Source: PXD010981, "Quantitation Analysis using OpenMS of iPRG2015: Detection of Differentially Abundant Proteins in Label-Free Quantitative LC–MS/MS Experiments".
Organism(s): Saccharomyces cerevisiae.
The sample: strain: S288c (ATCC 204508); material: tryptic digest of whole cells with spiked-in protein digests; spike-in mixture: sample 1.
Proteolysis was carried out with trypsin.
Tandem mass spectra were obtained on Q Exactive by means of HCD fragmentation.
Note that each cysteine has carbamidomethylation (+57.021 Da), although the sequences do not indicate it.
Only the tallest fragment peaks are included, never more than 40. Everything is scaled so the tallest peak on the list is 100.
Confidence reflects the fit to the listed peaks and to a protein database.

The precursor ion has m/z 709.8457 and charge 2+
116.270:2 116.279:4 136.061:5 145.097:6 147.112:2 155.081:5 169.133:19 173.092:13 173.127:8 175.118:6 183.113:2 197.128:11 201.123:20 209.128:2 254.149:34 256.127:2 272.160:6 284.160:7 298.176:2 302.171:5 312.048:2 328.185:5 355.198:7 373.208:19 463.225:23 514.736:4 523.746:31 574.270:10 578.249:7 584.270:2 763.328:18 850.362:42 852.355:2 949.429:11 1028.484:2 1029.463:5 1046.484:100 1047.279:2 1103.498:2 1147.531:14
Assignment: ATVTPVSGQDGGSSR
Assignment confidence: 99%
Modifications: none
Chemical formula: C56H95N19O24
Precursor error: -2.0 ppm
Share of listed intensity explained: 93%
Cleavages seen: 9 of 14
Protein's organism: Saccharomyces cerevisiae
Neutral mass: 1417.677 Da
Residues the ladder does not order: A1-T2, G8-Q9, G11-S14
Interpreted peaks:
  175.118 y1 +R
  463.225 y5
  578.249 y6 +D
  763.328 y8 +GQ
  850.362 y9 +S
  949.429 y10 +V
  1046.484 y11 +P
  523.746 y11++
  1147.531 y12 +T
  574.270 y12++
  173.092 b2 +AT
  272.160 b3 +V
  373.208 b4 +T
  1029.463 y11-NH3
  514.736 y11-H2O++
  155.081 b2-H2O
  254.149 b3-H2O
  355.198 b4-H2O
  145.097 a2
  169.133 int. PV-CO
  173.127 int. TV-CO
  183.113 int. TV-H2O
  197.128 int. PV
  201.123 int. TV
  284.160 int. PVS
  298.176 int. VTP
  302.171 int. TVT
  584.270 int. PVSGQD